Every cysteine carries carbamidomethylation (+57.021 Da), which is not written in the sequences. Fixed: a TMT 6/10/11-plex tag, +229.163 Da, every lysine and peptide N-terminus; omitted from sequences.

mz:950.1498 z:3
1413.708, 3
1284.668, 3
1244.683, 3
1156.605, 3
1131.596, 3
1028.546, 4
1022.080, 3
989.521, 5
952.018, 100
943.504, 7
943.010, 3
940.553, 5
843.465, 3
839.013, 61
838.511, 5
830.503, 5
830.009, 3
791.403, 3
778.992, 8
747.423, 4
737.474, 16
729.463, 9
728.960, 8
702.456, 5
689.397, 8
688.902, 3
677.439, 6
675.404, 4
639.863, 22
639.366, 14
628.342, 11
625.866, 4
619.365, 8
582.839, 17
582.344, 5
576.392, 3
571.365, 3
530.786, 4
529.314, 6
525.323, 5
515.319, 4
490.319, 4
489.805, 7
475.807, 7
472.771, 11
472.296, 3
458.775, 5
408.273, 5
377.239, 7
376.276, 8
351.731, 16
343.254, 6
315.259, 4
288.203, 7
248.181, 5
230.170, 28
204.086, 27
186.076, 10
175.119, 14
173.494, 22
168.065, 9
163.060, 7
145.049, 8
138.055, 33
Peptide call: KDLYANNVM(+15.99)SGGTTMYPGIADR
Reliability: tentative
Runners-up: KDLYANNVMSGGTTM(+15.99)YPGIADR [tentative]
Observed mass: 2847.428 Da
Peak annotations (first sequence): 175.12 is y1; 230.17 is intact tag; 351.73 is b2²⁺; 408.27 is b3²⁺; 489.81 is b4²⁺; 525.32 is b5²⁺; 582.34 is b6²⁺; 628.34 is y6; 639.37 is b7²⁺; 688.90 is b8²⁺; 702.46 is b2; 791.40 is y7

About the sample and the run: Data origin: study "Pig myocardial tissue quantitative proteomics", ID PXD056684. The sample was obtained from Sus scrofa domesticus. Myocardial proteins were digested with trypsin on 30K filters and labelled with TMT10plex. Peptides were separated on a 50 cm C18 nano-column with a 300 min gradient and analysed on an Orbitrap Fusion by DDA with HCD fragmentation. Digested with trypsin. Peptides were fragmented with HCD and the spectra were recorded on Orbitrap Fusion.